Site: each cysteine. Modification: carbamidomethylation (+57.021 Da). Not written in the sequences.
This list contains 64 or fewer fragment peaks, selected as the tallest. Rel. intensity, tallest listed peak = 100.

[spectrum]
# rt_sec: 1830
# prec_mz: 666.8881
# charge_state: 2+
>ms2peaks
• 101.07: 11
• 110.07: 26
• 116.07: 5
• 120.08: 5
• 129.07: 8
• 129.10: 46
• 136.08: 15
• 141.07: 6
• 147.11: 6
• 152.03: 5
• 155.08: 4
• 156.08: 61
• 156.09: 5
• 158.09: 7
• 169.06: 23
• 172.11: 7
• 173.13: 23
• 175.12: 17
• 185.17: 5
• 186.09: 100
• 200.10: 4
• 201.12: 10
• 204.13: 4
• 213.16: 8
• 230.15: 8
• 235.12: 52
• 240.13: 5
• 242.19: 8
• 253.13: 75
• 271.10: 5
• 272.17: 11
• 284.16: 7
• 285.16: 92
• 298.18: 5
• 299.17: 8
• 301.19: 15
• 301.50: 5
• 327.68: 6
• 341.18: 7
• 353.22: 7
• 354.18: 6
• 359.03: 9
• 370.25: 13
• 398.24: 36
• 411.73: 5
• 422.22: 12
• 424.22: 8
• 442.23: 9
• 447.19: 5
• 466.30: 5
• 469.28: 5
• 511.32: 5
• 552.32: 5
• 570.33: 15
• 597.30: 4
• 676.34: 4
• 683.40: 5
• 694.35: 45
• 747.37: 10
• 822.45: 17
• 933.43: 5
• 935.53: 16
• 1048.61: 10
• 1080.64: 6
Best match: GQVIIKPGSVTPH, 99%
Modifications: none
Elemental formula: C60H101N17O17
Monoisotopic mass: 1331.7561 Da
Precursor error: +4.1 ppm
Explained intensity: 70%
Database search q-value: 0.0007
Protein: Elongation factor Tu (tuf, A0ABY6ICY7)
Residues: 293-305
Protein's organism: Streptomyces peucetius
Measured neutral mass: 1331.762 Da
Peptide ends: one end was not made by the enzyme
Order taken from the database: G1-Q2, G8-V10
Ion assignments: immonium Q at 101.07 | immonium H at 110.07 | int. PG at 155.08 | y1 at 156.08 | a2 at 158.09 | b2-NH3 at 169.06 | int. VT-CO at 173.13 | int. VI-CO at 185.17 | b2 at 186.09 | int. VT at 201.12 | int. VI at 213.16 | y2-H2O at 235.12 | int. IK at 242.19 | y2 at 253.13 | b3 at 285.16 | int. VTP at 298.18 | int. PGSV at 341.18 | y3 at 354.18 | a4 at 370.25 | b4 at 398.24 | y8^2 at 411.73 | int. PGSVT at 442.23 | b5 at 511.32 | y6 at 597.30 | y7-H2O at 676.34 | y7 at 694.35 | y8 at 822.45 | y9 at 935.53 | y10 at 1048.61 | b11 at 1080.64

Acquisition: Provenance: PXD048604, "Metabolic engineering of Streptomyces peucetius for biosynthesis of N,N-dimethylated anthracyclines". The sample was obtained from Streptomyces peucetius subsp. caesius. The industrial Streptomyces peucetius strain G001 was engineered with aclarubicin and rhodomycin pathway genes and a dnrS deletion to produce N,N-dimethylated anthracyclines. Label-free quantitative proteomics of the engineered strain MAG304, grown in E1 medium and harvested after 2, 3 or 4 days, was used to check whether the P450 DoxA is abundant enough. Enzyme used for proteolysis: trypsin. Peptides were fragmented with HCD and the spectra were recorded on Q Exactive HF.